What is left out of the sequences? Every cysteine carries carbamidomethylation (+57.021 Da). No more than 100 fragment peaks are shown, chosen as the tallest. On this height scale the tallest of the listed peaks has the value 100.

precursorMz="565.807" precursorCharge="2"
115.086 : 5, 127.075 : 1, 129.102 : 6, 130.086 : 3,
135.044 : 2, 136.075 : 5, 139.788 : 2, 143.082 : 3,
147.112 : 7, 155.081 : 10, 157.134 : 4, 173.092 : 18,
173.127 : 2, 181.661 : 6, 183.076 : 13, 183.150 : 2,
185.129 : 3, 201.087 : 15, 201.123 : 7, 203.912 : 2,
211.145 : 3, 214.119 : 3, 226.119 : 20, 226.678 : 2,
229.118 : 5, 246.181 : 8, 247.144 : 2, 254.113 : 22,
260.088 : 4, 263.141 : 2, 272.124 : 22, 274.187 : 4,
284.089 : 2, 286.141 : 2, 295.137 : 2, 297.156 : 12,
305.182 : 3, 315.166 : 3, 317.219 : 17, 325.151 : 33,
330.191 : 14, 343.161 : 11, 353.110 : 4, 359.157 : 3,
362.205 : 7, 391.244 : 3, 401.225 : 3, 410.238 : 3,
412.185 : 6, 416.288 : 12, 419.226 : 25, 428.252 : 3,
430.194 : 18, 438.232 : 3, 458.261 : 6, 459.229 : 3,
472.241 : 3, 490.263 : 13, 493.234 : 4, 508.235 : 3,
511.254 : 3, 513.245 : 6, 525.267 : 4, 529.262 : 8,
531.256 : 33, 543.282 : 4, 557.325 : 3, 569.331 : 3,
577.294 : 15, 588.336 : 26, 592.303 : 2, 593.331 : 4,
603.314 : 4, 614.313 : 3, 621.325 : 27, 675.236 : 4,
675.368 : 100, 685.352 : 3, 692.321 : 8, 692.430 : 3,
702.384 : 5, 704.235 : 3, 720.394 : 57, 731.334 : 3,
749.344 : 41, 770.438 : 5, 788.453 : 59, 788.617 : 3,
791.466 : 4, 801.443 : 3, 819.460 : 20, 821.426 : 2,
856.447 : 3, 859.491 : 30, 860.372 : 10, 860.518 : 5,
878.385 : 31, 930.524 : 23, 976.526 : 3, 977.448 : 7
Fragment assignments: [(147.112, "y1"), (246.181, "y2"), (317.219, "y3"), (416.288, "y4"), (588.336, "y6"), (675.368, "y7"), (788.453, "y8"), (859.491, "y9"), (930.524, "y10"), (201.087, "b2"), (272.124, "b3"), (343.161, "b4"), (543.282, "b6"), (129.102, "y1-18"), (130.086, "y1-17"), (770.438, "y8-18"), (183.076, "b2-18"), (254.113, "b3-18"), (325.151, "b4-18"), (438.232, "b5-18"), (525.267, "b6-18"), (173.092, "a2"), (315.166, "a4"), (115.086, "internal AA-28"), (143.082, "internal AA"), (157.134, "internal AL-28"), (173.127, "internal LS-28"), (185.129, "internal AL"), (201.123, "internal LS"), (214.119, "internal AAA"), (260.088, "internal SGD"), (286.141, "internal DVA"), (359.157, "internal SGDV")]
ID: EAAALSGDVAVK (prob. 0.99)
Formula: C48H83N13O18; Theoretical neutral mass: 1129.5979 Da; Backbone bonds with an ion: 9 of 11; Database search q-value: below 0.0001; Measured neutral mass: 1129.599 Da
Probably mixed in: KSELYVVEGDSAGGSAK/3 at m/z 566.28, with y3 305.182, y4 362.205, y5 419.226, b4 458.261, y6 490.263, y7 577.294, b5 621.325, y8 692.321, b6 720.394, y9 749.344, b7 819.460, y10 878.385, y11 977.448

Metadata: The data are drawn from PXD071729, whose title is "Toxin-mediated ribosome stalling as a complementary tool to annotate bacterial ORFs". This sample is of Mycobacterium tuberculosis H37Rv origin. Proteolysis: trypsin. The peptides were measured on Orbitrap Eclipse.